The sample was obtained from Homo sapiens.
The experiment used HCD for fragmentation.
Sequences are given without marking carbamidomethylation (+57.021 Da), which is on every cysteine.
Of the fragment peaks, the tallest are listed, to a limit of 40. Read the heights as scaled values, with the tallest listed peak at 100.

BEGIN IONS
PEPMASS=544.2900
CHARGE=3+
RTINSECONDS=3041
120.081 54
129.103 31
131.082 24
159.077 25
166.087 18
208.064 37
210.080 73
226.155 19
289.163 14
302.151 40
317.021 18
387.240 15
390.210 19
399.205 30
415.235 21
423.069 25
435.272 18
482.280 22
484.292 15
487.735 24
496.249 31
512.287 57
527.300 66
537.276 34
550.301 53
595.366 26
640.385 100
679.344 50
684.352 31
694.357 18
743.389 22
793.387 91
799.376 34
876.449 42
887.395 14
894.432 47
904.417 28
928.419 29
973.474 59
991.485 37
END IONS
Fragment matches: 166.087 (y1), 435.272 (y3), 550.301 (y4), 679.344 (y5), 793.387 (y6), 894.432 (y7), 991.485 (y8), 496.249 (y8++), 226.155 (b2), 527.300 (b5), 640.385 (b6), 973.474 (y8-H2O), 487.735 (y8-NH3++), 694.357 (y12-H2O++), 302.151 (int. PGF), 399.205 (int. PPGF), 415.235 (int. PGFL), 512.287 (int. PPGFL), 120.081 (F immonium)
Possible identities: {"KPPGFLPTNEDRLF": "90%"}
PTMs: none
Molecular formula: C76H115N19O21
Explained intensity: 59%
Cleavages seen: 9 of 13
Source protein: Sodium/iodide cotransporter (SLC5A5, Q92911)
Location: 600-613
Organism: Homo sapiens
Precursor neutral mass: 1629.848 Da